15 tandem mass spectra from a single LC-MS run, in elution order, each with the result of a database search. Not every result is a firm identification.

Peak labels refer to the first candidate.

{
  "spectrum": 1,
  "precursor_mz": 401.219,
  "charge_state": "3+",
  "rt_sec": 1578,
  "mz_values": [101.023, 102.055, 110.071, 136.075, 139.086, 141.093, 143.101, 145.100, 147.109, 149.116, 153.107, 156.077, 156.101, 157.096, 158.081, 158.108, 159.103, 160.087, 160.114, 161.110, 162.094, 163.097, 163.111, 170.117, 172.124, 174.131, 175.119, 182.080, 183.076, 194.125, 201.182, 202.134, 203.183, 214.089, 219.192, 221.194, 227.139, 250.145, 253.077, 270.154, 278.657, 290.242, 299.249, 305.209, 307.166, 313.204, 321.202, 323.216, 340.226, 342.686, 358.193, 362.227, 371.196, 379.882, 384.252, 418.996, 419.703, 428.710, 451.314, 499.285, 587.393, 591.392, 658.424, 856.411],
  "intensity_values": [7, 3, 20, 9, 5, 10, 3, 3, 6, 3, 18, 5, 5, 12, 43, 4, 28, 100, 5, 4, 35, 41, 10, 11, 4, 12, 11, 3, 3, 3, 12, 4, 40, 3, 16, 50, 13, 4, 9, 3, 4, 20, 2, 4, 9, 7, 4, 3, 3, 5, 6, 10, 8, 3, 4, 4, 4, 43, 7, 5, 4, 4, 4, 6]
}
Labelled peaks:
* 362.227 = b1+ +[+304.2054]-G
* 499.285 = b2+ +H
* 250.145 = b2++
* 278.657 = b3++ +G
* 307.166 = b4++ +G
* 342.686 = b5++ +A
* 371.196 = b6++ +G
* 856.411 = b7+ +D
* 428.710 = b7++
* 102.055 = y1-H2O+
* 419.703 = b7-H2O++
* 110.071 = immonium H
* 305.209 = cleaved tag
Match: [+304.2054]-GHGGAGDILT (tentative)

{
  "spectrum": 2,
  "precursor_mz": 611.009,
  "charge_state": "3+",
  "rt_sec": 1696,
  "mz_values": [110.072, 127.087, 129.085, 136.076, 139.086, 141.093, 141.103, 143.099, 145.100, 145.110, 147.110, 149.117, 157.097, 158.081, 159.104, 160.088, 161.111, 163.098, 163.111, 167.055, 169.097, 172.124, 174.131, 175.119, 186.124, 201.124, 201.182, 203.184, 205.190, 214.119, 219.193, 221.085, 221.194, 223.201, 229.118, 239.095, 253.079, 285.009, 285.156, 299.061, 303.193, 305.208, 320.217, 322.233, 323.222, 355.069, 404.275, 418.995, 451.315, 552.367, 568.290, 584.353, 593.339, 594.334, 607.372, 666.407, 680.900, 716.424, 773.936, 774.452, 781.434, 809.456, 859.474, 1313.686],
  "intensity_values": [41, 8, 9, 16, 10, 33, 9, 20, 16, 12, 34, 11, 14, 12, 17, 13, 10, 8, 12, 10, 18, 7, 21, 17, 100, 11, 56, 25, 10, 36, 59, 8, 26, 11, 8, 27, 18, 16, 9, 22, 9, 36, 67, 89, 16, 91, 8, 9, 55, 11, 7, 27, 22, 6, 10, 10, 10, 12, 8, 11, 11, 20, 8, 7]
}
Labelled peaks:
* 451.315 = y1+ +K[+304.2054]
* 552.367 = y2+ +T
* 666.407 = y3+ +N
* 781.434 = y4+ +D
* 607.372 = y5++ +K[+304.2054]
* 680.900 = y6++ +F
* 716.424 = y7++ +A
* 773.936 = y8++ +D
* 809.456 = y9++ +A
* 214.119 = b2+ +NV
* 285.156 = b3+ +A
* 186.124 = a2+
Match: NVADAFK[+304.2054]DNTK[+304.2054] (confident)

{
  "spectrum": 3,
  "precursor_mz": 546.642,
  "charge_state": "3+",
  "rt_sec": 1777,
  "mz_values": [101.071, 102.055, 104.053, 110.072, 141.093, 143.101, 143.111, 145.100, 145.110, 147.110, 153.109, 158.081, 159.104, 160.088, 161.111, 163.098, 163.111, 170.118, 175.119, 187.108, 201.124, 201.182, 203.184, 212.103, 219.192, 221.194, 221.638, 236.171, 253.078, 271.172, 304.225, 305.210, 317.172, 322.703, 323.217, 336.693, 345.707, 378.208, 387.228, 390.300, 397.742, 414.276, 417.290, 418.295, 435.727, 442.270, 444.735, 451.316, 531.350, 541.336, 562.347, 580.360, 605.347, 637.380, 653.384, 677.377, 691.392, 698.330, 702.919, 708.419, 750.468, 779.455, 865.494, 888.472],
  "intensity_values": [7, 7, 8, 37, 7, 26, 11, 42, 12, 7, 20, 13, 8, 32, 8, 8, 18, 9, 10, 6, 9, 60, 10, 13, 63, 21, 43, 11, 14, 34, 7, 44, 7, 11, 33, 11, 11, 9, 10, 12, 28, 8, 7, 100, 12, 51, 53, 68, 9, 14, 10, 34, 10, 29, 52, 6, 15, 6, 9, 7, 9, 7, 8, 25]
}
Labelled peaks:
* 451.316 = y1+ +K[+304.2054]
* 580.360 = y2+ +E
* 637.380 = y3+ +G
* 750.468 = y4+ +L
* 865.494 = y5+ +N[+0.9840]
* 442.270 = b1+ +[+304.2054]-H
* 221.638 = b1++
* 541.336 = b2+ +V
* 271.172 = b2++
* 336.693 = b3++ +M
* 444.735 = b5++ +TN[+0.9840]
* 562.347 = y2-H2O+
* 378.208 = b4-H2O++
* 435.727 = b5-H2O++
* 414.276 = a1+
* 102.055 = immonium E
* 104.053 = immonium M
* 110.072 = immonium H
* 305.210 = cleaved tag
Match: [+304.2054]-HVMTN[+0.9840]LGEK[+304.2054] (confident)

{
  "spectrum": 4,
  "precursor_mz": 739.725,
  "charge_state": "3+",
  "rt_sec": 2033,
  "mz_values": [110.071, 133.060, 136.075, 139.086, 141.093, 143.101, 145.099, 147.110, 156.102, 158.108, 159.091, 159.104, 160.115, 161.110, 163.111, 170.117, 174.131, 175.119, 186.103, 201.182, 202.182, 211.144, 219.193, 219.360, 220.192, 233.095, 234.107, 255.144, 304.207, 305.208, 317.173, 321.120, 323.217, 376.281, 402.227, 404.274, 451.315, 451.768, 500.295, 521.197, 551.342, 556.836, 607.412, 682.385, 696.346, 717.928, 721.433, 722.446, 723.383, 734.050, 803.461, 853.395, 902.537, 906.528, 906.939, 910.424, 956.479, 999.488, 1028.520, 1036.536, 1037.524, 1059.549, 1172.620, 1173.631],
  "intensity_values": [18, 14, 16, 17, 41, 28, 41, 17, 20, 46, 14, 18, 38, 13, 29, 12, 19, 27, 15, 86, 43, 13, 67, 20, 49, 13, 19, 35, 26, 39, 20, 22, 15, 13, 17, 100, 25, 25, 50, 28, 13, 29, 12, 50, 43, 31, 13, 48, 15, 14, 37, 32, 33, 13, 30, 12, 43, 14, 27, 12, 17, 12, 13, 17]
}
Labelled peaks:
* 451.315 = y1+ +K[+304.2054]
* 607.412 = y2+ +R
* 304.207 = y2++
* 722.446 = y3+ +D
* 906.528 = y5+ +SP
* 682.385 = y9++
* 906.939 = y13++
* 404.274 = b1+ +[+304.2054]-V
* 853.395 = b5+
* 910.424 = b6+ +G
* 376.281 = a1+
* 159.091 = immonium W
* 305.208 = cleaved tag
Match: [+304.2054]-VSC[+57.0215]SN[+0.9840]GLTWSPDRK[+304.2054] picked at isotope +1 (doubtful)

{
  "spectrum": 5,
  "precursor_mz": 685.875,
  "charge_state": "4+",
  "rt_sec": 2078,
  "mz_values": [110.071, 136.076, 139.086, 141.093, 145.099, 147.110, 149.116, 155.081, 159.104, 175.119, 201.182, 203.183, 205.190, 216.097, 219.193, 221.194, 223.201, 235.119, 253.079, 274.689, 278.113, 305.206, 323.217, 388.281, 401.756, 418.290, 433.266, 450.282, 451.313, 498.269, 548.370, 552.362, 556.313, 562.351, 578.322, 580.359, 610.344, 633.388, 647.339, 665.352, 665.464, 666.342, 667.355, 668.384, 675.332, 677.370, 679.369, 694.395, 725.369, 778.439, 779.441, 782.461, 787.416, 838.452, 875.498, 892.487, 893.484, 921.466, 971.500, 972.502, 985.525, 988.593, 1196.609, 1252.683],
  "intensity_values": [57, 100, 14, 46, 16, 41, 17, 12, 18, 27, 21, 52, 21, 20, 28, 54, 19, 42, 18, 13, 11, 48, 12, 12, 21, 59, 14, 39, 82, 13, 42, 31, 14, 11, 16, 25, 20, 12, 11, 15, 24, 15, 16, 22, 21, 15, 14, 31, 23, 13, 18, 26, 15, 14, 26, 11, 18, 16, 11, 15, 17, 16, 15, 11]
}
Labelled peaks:
* 451.313 = y1+ +K[+304.2054]
* 552.362 = y2+ +T
* 401.756 = y4++ +HL
* 450.282 = y5++ +P
* 433.266 = b1+ +[+304.2054]-Q
* 633.388 = b3+ +SL
* 875.498 = b5+ +LE
* 988.593 = b6+ +L
* 921.466 = b15++
* 556.313 = y7-NH3++
* 216.097 = int ASG
* 110.071 = immonium H
Match: [+304.2054]-QSLLELHGTASGNNDPHLTK[+304.2054] (fairly confident)

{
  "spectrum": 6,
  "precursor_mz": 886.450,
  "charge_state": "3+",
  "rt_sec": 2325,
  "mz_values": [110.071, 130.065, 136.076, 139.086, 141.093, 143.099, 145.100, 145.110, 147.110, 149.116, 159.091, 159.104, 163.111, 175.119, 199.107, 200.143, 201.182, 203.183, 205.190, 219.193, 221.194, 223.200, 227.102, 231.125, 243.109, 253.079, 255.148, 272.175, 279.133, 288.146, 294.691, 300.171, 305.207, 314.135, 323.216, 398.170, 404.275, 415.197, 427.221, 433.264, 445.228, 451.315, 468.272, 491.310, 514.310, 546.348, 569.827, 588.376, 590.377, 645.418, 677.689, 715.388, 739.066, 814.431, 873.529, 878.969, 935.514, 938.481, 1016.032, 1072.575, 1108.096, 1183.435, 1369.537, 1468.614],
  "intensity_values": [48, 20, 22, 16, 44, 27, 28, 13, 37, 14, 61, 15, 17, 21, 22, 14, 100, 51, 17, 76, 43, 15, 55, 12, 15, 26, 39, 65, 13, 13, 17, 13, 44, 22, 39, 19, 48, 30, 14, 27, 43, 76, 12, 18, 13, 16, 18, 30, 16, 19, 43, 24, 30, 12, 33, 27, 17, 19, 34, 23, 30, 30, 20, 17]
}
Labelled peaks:
* 451.315 = y1+ +K[+304.2054]
* 588.376 = y2+ +H
* 294.691 = y2++
* 878.969 = y9++
* 935.514 = y10++ +L
* 300.171 = b2+ +WL
* 415.197 = b3+ +D
* 272.175 = a2+
* 110.071 = immonium H
* 136.076 = immonium Y
* 159.091 = immonium W
Match: WLDMNQLGEK[+304.2054]EEYEHK[+304.2054] (leaning)

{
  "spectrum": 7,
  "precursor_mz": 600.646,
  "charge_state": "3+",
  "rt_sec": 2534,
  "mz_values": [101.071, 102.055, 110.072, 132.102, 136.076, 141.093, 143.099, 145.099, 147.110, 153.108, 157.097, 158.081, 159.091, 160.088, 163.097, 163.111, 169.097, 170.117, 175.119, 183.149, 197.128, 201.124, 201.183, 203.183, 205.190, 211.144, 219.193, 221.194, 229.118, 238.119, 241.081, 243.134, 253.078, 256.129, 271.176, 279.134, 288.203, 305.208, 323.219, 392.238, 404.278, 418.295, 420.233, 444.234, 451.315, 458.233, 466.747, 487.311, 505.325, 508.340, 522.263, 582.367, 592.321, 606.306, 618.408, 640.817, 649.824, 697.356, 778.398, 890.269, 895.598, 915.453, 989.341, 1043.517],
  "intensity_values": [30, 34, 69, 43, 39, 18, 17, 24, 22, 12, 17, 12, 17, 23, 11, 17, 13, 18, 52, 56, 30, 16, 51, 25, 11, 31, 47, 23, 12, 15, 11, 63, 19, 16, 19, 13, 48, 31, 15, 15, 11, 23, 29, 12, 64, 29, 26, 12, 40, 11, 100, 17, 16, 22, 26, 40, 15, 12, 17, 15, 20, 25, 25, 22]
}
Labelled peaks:
* 132.102 = y1+ +L
* 420.233 = b1+ +[+304.2054]-D
* 592.321 = b3+ +AT
* 778.398 = b4+ +W
* 915.453 = b5+ +H
* 458.233 = b5++
* 1043.517 = b6+ +Q
* 522.263 = b6++
* 606.306 = b8++ +PA
* 649.824 = b9++ +S
* 243.134 = y2-H2O+
* 640.817 = b9-H2O++
* 697.356 = b10-H2O++
* 392.238 = a1+
* 238.119 = int PAS-H2O
* 256.129 = int PAS
* 101.071 = immonium Q
* 102.055 = immonium E
* 110.072 = immonium H
* 159.091 = immonium W
* 305.208 = cleaved tag
Match: [+304.2054]-DATWHQPASLQEL (confident)

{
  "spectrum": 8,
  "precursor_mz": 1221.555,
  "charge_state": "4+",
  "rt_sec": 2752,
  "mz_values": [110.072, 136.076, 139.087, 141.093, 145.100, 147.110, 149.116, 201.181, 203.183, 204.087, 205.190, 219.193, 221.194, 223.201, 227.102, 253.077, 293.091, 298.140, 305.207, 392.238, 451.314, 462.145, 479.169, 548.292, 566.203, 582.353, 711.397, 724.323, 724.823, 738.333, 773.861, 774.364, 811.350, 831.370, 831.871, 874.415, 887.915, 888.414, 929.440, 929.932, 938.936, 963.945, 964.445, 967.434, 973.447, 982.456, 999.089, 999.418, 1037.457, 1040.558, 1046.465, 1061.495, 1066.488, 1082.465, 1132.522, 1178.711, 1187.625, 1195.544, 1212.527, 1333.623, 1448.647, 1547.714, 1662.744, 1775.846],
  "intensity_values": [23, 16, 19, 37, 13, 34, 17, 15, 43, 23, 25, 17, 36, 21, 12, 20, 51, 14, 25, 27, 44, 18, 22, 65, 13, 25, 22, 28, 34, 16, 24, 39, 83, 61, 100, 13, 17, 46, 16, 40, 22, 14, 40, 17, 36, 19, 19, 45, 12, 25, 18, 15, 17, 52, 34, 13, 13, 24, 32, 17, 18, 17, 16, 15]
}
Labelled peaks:
* 451.314 = y1+ +K[+304.2054]
* 582.353 = y2+ +M
* 711.397 = y3+ +E
* 1040.558 = y6+ +SEI
* 1187.625 = y7+ +F
* 1775.846 = y13+
* 548.292 = b3+ +[+304.2054]-GAD
* 1547.714 = b11+
* 774.364 = b11++
* 1046.465 = b15++
* 999.089 = b24+++
* 1037.457 = b15-H2O++
* 1066.488 = b16-NH3++
* 298.140 = int PEA
* 110.072 = immonium H
* 136.076 = immonium Y
* 999.418 = b24+++ iso1
Match: [+304.2054]-GADPNRN[+0.9840]WGHHWNEN[+0.9840]GASDNPC[+57.0215]SDIYAGPEAFSEIEMK[+304.2054] (doubtful) or [+304.2054]-GADPN[+0.9840]RNWGHHWNEN[+0.9840]GASDNPC[+57.0215]SDIYAGPEAFSEIEMK[+304.2054] (doubtful)

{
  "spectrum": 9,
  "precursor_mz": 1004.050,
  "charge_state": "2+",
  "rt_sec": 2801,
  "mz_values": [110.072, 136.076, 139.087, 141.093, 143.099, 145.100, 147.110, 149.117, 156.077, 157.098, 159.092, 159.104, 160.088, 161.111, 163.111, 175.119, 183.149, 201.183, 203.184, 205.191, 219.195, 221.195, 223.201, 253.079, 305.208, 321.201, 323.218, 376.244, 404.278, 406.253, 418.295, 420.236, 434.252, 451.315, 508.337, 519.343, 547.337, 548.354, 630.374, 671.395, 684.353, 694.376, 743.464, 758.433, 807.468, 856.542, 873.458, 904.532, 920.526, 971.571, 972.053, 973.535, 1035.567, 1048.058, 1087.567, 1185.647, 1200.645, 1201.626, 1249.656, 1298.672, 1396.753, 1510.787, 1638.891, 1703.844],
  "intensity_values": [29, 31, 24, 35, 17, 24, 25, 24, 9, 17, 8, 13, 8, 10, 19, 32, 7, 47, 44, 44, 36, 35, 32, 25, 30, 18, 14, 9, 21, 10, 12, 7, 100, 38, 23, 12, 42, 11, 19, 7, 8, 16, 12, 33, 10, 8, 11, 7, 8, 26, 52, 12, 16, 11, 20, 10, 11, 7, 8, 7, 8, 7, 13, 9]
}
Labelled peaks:
* 451.315 = y1+ +K[+304.2054]
* 508.337 = y2+ +G
* 671.395 = y3+ +Y
* 758.433 = y4+ +S
* 873.458 = y5+ +N[+0.9840]
* 1087.567 = y7+ +DV
* 1200.645 = y8+ +L
* 434.252 = b1+ +[+304.2054]-E
* 547.337 = b2+ +I
* 694.376 = b3+ +M[+15.9949]
* 807.468 = b4+ +L
* 920.526 = b5+ +L
* 1035.567 = b6+ +D
* 1249.656 = b8+ +VN[+0.9840]
* 1396.753 = y10-CH4SO+
* 630.374 = b3-CH4SO+
* 856.542 = b5-CH4SO+
* 971.571 = b6-CH4SO+
* 406.253 = a1+
* 519.343 = a2+
* 972.053 = parent-CH4SO++
* 136.076 = immonium Y
Match: [+304.2054]-EIM[+15.9949]LLDVN[+0.9840]SYGK[+304.2054] (confident)

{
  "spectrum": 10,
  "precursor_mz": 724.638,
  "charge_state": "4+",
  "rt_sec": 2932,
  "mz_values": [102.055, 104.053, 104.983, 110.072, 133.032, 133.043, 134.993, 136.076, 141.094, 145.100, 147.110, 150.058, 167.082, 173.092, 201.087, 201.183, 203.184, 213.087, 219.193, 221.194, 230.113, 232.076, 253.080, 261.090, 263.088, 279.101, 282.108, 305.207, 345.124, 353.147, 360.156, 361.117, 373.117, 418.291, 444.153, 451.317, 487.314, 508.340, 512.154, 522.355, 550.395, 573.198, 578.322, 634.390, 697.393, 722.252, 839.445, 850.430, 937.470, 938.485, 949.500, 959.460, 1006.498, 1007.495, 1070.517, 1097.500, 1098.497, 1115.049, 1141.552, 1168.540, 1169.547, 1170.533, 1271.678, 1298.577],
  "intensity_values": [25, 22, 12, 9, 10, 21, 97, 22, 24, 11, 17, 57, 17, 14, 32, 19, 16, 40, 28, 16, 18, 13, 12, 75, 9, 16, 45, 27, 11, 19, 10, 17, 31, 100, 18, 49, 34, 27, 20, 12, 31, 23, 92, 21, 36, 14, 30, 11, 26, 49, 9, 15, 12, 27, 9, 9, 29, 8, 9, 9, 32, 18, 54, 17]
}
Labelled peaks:
* 451.317 = y1+ +K[+304.2054]
* 550.395 = y2+ +V
* 850.430 = b5+
* 949.500 = b6+ +V
* 959.460 = b14++
* 1115.049 = b17-H2O++
* 102.055 = immonium E
* 104.053 = immonium M
* 110.072 = immonium H
* 136.076 = immonium Y
Match: [+304.2054]-MADVEVVYPEHEVDLESVVK[+304.2054] (tentative)

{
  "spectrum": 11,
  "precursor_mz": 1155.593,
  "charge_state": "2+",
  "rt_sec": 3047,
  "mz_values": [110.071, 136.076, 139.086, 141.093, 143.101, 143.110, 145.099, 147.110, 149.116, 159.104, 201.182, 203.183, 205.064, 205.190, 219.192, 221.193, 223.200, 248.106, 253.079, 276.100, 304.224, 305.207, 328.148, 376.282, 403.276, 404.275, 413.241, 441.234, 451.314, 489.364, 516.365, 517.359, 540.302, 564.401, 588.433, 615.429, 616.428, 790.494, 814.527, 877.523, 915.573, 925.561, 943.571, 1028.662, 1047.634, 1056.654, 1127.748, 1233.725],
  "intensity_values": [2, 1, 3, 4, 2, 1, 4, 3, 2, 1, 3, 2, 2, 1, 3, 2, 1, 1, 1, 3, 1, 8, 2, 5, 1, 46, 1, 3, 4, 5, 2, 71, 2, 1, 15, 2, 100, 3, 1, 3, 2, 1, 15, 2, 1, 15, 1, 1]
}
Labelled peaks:
* 451.314 = y1+ +K[+304.2054]
* 564.401 = y2+ +L
* 790.494 = y4+ +PE
* 877.523 = y5+ +S
* 1047.634 = y7+ +AV
* 1233.725 = y8+ +W
* 205.064 = b2+ +M[+15.9949]G
* 276.100 = b3+ +A
* 248.106 = a3+
Match: M[+15.9949]GAIC[+57.0215]GLDGSVWAVSPELK[+304.2054] (leaning)

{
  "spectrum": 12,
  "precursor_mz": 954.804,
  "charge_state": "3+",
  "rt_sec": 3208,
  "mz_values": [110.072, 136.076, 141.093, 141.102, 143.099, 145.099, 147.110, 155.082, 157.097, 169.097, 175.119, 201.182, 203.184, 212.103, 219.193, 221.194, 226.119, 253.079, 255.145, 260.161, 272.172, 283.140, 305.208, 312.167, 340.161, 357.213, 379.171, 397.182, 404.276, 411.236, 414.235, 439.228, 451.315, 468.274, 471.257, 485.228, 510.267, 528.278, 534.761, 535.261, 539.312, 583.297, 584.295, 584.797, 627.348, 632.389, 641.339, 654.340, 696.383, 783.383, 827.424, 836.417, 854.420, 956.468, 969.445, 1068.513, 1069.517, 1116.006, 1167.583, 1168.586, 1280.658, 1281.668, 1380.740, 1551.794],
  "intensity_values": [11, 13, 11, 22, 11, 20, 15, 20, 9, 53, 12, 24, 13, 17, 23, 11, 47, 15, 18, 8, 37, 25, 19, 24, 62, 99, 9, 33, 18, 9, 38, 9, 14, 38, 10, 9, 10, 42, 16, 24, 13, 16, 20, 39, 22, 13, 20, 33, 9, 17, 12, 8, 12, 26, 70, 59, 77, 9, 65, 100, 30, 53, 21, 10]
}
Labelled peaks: no assignments
Match: no peptide assigned

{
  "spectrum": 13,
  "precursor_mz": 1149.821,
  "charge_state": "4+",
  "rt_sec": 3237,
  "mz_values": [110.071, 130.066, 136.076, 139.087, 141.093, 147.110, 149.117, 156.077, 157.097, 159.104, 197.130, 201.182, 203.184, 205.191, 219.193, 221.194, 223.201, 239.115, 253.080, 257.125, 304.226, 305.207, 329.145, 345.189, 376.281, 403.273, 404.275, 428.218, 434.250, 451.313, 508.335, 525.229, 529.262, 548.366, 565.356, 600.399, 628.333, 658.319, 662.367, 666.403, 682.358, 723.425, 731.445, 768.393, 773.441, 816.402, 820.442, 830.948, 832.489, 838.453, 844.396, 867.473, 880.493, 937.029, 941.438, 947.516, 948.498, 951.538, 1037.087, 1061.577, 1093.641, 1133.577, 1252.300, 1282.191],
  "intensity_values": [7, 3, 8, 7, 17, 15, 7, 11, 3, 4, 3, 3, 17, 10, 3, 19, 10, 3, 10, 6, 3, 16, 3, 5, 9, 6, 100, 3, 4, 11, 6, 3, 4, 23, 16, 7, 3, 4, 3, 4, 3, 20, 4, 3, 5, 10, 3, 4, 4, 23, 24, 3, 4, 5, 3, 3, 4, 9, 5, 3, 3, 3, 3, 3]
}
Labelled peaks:
* 451.313 = y1+ +K[+304.2054]
* 548.366 = y2+ +P
* 773.441 = y8++
* 830.948 = y9++ +D
* 880.493 = y10++ +V
* 937.029 = y11++ +L
* 1037.087 = y13++ +TV
* 1093.641 = y14++ +L
* 345.189 = b3+ +TSR
* 658.319 = b6+ +PES
* 844.396 = b7+ +W
* 941.438 = b8+ +P
* 816.402 = a7+
* 136.076 = immonium Y
Match: TSRPESWPPSQNGDGYFQGDGFLTVLVDSEEYGK[+304.2054]PK[+304.2054] (fairly confident)

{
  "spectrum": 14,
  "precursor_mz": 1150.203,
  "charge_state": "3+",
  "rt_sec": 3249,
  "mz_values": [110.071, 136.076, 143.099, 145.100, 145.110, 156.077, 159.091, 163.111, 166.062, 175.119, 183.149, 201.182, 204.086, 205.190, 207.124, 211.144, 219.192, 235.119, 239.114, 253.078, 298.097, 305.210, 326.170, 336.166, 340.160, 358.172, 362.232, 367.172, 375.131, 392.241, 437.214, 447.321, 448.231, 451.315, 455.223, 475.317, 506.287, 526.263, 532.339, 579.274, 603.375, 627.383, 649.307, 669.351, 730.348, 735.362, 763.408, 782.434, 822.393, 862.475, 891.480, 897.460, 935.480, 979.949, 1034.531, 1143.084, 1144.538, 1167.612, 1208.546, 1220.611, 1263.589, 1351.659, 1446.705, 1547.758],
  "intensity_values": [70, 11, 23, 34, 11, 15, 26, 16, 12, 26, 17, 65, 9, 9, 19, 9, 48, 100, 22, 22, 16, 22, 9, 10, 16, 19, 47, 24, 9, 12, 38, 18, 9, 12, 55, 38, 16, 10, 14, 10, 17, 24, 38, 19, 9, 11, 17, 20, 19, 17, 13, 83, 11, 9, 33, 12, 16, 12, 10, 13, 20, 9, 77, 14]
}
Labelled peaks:
* 175.119 = y1+ +R
* 448.231 = y3+ +SW
* 579.274 = y4+ +M
* 735.362 = y6+ +GV
* 822.393 = y7+ +S
* 935.480 = y8+ +I
* 1220.611 = y11+ +GEV
* 1446.705 = y13+ +PE
* 1547.758 = y14+ +T
* 362.232 = b1+ +[+304.2054]-G
* 475.317 = b2+ +I
* 532.339 = b3+ +G
* 603.375 = b4+ +A
* 763.408 = b5+ +C[+57.0215]
* 862.475 = b6+ +V
* 1034.531 = b8+ +GD
* 1263.589 = b11+ +N[+0.9840]GG
* 447.321 = a2+
* 1144.538 = parent-NH3+++
* 336.166 = int HTP
* 110.071 = immonium H
* 159.091 = immonium W
Match: [+304.2054]-GIGAC[+57.0215]VGDN[+0.9840]GGPLMC[+57.0215]HTPEGEVISGVMSWR (fairly confident)

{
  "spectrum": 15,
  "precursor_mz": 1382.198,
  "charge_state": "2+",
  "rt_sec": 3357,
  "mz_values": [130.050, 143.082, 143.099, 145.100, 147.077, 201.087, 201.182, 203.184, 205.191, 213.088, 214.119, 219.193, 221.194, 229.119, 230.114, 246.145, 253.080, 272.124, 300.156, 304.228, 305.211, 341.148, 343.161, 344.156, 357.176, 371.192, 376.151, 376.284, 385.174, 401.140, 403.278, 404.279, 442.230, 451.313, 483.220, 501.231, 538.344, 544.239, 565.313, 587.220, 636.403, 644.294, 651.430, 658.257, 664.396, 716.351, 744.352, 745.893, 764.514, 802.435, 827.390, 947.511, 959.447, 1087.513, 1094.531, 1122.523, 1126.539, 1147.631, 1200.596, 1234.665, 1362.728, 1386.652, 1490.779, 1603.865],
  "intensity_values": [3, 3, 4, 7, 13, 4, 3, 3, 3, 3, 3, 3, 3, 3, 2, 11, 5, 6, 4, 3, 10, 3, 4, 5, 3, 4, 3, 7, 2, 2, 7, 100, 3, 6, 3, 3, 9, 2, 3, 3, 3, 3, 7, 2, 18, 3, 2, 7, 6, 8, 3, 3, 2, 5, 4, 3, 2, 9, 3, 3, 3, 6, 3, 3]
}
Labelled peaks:
* 147.077 = y1+ +Q
* 246.145 = y2+ +V
* 404.279 = b1+ +[+304.2054]-V
* 664.396 = b3+ +PY
* 947.511 = b6+ +PAD
* 1147.631 = b8+ +TV
* 1234.665 = b9+ +S
* 1362.728 = b10+ +Q
* 1490.779 = b11+ +Q
* 1603.865 = b12+ +I
* 130.050 = y1-NH3+
* 229.119 = y2-NH3+
* 357.176 = y3-H2O+
* 376.284 = a1+
* 636.403 = a3+
* 143.082 = int AA
* 201.087 = int AE
* 214.119 = int AAA
* 230.114 = int SAA
* 272.124 = int AAE
* 300.156 = int IAD
* 343.161 = int AAAE
* 344.156 = int SQQ
* 371.192 = int AAEV
* 385.174 = int PADT
* 544.239 = int PYPAD
* 305.211 = cleaved tag
Match: [+304.2054]-VPYPADTVSQQIADVESAAAAEVQ (fairly confident)

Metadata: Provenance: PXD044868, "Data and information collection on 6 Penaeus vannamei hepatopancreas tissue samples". The sample originates from Penaeus vannamei. The sample: material: hepatopancreas; treatment: white spot syndrome virus infection; time: 12 h post infection. Digest: trypsin. The instrument was Q Exactive HF.